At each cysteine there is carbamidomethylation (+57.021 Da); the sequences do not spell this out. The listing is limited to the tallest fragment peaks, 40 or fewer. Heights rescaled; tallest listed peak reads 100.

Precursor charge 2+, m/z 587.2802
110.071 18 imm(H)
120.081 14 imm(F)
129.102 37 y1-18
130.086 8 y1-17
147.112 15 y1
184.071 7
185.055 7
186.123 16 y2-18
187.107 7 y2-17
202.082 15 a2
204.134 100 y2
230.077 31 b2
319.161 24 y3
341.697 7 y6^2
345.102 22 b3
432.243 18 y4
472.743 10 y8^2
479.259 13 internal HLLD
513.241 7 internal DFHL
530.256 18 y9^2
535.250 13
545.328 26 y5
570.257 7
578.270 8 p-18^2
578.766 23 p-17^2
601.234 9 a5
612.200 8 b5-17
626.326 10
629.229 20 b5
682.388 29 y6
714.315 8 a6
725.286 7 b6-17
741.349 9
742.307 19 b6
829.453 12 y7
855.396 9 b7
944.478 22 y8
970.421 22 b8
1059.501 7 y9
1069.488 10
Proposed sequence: NDDFHLLDGK
Match confidence: 0.99
Calculated monoisotopic mass: 1172.5462 Da
Backbone bonds with an ion: 9 of 9
Neutral mass: 1172.546 Da

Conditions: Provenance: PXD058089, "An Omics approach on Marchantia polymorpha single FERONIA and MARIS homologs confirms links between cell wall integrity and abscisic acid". Sampled organism(s): Marchantia polymorpha. Conditions of this sample: run type: fraction series; material: thallus with rhizoids; pooled conditions: Tak-1, Tak-2, Mpfer-1, Mpmri-1; extract: strong cation exchange fractionation; fraction: SCX fraction 7. The digestion used trypsin. Instrument: Q Exactive Plus, HCD.